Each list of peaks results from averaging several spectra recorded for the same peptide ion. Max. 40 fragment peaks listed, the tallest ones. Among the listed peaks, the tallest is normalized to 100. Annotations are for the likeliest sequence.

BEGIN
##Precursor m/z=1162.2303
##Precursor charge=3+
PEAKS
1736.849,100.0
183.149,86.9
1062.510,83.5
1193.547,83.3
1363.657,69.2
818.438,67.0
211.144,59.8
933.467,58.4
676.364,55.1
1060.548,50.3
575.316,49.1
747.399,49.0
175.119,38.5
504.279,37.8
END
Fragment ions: 175.12 -> y1, 504.28 -> y4, 575.32 -> y5, 676.36 -> y6, 747.40 -> y7, 818.44 -> y8, 933.47 -> y9, 1062.51 -> y10, 1193.55 -> y11, 1363.66 -> y13, 1736.85 -> y16, 1060.55 -> b9, 183.15 -> internal PI-28, 211.14 -> internal PI
Interpretation: VAVQYIEAWISGN(deam)GC(cam)VPIYGLMEDAATAEISR
Probability correct: 0.90
Mods: deamidation on N13 and carbamidomethylation on C15; Chemical formula: C154H238N38O50S2; Calculated monoisotopic mass: 3483.6690 Da; Matched intensity: 100%; Protein: Malate synthase A (aceB, P08997); Protein positions: 424-455; Order not fixed by the main ion series: V1-W9, I10-V16, P17-Y19, G20-L21, E29-S31

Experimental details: Sample organism: Escherichia coli. Fragmentation | HCD.